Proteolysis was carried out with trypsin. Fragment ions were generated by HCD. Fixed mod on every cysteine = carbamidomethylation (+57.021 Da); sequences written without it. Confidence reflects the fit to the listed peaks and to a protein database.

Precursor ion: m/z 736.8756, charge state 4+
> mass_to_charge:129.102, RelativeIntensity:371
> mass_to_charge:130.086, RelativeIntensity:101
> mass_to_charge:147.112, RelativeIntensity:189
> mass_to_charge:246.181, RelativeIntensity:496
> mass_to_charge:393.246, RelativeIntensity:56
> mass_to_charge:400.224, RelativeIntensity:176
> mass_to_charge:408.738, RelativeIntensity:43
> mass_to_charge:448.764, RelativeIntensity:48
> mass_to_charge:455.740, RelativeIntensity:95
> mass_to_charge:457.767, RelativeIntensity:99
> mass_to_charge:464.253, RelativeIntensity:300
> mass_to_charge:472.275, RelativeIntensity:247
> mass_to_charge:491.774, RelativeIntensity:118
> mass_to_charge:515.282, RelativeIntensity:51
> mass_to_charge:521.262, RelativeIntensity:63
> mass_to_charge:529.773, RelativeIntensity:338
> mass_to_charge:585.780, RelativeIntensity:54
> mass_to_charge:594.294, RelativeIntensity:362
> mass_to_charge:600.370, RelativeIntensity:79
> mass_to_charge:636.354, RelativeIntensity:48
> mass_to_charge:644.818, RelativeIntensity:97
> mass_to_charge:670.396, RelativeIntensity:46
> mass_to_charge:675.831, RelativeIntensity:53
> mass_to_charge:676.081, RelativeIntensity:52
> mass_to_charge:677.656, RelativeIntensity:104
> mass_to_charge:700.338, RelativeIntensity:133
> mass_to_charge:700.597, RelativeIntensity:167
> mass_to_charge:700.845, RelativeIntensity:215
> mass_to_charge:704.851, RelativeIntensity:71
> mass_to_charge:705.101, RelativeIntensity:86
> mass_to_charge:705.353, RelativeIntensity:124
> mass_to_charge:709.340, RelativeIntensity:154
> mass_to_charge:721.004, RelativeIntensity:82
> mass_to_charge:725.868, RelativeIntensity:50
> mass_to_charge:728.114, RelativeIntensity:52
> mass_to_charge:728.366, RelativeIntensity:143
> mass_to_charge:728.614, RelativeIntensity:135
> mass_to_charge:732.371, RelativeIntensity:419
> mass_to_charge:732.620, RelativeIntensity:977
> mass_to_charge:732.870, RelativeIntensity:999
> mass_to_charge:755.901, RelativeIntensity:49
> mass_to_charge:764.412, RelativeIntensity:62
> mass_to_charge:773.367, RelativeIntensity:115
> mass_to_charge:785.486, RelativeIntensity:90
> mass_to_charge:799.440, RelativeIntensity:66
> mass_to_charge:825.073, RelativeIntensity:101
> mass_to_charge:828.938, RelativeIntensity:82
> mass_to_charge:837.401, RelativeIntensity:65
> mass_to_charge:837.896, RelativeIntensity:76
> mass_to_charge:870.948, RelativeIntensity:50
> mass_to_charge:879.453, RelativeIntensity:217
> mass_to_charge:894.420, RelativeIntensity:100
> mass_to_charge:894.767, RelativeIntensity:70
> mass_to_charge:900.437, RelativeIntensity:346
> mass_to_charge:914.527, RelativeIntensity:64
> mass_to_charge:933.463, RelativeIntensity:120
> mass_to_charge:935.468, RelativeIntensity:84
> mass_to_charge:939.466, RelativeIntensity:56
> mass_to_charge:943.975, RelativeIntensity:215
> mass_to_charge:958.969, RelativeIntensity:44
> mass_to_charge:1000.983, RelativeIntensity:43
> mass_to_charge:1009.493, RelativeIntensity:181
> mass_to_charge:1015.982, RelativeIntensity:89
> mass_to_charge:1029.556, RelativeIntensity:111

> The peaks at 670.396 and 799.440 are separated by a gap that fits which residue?
With a residue mass of 129.043, glutamate (E) matches the gap of 129.044.

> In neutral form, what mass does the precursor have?
By the relation M = (m/z − 1.00728) × 4, M is 2943.473 Da.

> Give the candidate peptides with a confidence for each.
KRKQEEQMETEQQNKDEGKKPEVK, probability 0.99

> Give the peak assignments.
129.10 is y1-H2O, 130.09 is y1-NH3, 147.11 is y1, 246.18 is y2, 393.25 is y7++, 400.22 is b6++, 448.76 is y8-H2O++, 455.74 is b7-NH3++, 457.77 is y8++, 464.25 is b7++, 472.28 is y4, 515.28 is y9++, 521.26 is b8-NH3++, 529.77 is b8++, 585.78 is b9-NH3++, 594.29 is b9++, 600.37 is y5, 636.35 is y11++, 644.82 is b10++, 670.40 is b5, 677.66 is b16+++, 700.34 is b11-H2O++, 700.85 is b11-H2O++ iso1, 704.85 is y23++++, 705.10 is y23++++ iso1, 705.35 is y23++++ iso2, 709.34 is b11++, 732.37 is precursor-H2O++++, 732.62 is precursor-NH3++++, 732.87 is precursor-NH3++++ iso1, 755.90 is y13-NH3++, 764.41 is y13++, 773.37 is b12++, 785.49 is y7, 799.44 is b6, 825.07 is b20+++, 837.40 is b13++, 837.90 is b13++ iso1, 870.95 is y15-NH3++, 879.45 is y15++, 894.42 is b14++, 900.44 is b22+++, 914.53 is y8, 933.46 is b23+++, 935.47 is y16-NH3++, 939.47 is y23+++, 943.98 is y16++, 1000.98 is y17-NH3++, 1009.49 is y17++, 1015.98 is b16++, 1029.56 is y9